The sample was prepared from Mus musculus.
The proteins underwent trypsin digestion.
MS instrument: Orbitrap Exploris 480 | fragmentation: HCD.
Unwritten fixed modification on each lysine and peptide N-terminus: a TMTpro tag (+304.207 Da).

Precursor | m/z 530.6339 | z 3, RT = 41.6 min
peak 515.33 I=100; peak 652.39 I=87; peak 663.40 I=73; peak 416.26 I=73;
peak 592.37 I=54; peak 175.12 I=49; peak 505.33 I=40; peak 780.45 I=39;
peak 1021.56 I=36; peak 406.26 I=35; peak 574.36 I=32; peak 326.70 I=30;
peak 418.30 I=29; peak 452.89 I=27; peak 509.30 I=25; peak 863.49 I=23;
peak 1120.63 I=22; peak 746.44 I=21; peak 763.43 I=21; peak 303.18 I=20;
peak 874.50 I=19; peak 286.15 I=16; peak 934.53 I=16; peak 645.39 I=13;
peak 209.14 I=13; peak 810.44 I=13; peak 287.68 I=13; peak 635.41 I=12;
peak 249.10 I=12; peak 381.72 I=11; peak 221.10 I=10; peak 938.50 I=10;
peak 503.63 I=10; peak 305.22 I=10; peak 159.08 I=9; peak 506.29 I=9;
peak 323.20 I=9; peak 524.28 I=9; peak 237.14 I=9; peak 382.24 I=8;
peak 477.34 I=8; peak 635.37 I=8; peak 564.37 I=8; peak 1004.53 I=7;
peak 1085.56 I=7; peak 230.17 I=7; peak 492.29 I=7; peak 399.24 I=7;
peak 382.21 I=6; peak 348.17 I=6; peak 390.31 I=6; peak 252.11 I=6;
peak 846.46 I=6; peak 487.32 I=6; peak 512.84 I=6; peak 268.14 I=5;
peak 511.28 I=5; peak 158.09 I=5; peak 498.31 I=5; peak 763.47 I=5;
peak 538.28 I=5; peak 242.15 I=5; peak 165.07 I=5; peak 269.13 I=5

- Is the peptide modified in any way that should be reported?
  Yes, it bears oxidation on M5.

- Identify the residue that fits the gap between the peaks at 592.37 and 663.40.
  The interval measures 71.03 and matches alanine (A), residue mass 71.04.

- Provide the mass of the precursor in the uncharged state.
  Taking the proton mass 1.00728 off the m/z and then multiplying by 3 gives 1588.880 Da.

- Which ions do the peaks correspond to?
  * 158.09 = y1-NH3
* 159.08 = int. SA
* 175.12 = y1
* 209.14 = int. HV-CO
* 237.14 = int. HV
* 242.15 = int. LQ
* 286.15 = y2-NH3
* 303.18 = y2
* 305.22 = cleaved tag
* 326.70 = y5 2+
* 382.21 = y6-NH3 2+
* 399.24 = y3-NH3
* 406.26 = b1
* 416.26 = y3
* 477.34 = a2
* 487.32 = b2-H2O
* 498.31 = y4-NH3
* 505.33 = b2
* 509.30 = prec-CH4SO 3+
* 515.33 = y4
* 538.28 = b7 2+
* 564.37 = a3
* 574.36 = b3-H2O
* 592.37 = b3
* 635.37 = y5-NH3
* 635.41 = a4
* 645.39 = b4-H2O
* 652.39 = y5
* 663.40 = b4
* 746.44 = b5-CH4SO
* 763.43 = y6-NH3
* 780.45 = y6
* 810.44 = b5
* 863.49 = y7-CH4SO
* 874.50 = b6-CH4SO
* 934.53 = y8-CH4SO
* 938.50 = b6
* 1021.56 = y9-CH4SO
* 1085.56 = y9
* 1120.63 = y10-CH4SO

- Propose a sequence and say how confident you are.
  TVSAM(ox)QHVLQR [firm]

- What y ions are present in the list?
  y1, y2, y3, y4, y5, y6 and y9.

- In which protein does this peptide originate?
  Pyridoxal kinase (Pdxk, Q8K183), residues 259 to 269.

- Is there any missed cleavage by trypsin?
  Count: 0.